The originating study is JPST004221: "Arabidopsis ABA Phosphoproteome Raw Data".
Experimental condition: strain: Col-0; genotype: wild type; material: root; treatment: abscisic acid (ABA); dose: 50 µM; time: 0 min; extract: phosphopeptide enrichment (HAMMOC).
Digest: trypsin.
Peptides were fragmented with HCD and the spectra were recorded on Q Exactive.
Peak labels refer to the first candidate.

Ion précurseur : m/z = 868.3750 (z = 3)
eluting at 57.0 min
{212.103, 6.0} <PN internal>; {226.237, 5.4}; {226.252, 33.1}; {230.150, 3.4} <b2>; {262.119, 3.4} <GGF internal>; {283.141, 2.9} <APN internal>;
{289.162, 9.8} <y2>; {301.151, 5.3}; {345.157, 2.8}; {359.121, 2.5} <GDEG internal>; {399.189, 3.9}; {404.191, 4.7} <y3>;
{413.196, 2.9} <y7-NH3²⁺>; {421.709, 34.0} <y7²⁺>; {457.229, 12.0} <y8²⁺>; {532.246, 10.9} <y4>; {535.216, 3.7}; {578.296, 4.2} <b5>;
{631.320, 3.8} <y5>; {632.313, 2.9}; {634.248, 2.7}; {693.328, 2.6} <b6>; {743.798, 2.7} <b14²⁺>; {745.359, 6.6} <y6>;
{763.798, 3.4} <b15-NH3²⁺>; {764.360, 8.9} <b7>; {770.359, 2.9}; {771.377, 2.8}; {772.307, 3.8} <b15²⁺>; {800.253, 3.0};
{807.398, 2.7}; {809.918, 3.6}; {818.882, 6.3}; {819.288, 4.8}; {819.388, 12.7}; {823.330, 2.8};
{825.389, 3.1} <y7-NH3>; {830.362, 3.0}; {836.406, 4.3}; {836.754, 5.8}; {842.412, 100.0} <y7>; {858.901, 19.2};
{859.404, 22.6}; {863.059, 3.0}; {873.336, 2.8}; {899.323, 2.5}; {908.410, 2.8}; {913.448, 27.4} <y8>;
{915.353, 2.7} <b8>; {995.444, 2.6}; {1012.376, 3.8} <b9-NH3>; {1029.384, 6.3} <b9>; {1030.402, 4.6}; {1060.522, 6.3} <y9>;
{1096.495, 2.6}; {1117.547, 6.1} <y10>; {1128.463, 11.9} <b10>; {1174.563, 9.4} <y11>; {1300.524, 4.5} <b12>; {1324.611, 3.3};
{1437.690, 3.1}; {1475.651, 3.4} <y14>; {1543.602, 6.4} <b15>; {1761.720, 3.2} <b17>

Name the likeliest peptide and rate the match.
1. TKYGQDAC[Trioxidation]NVGDEGGFAPNVQDNR: probable, 90%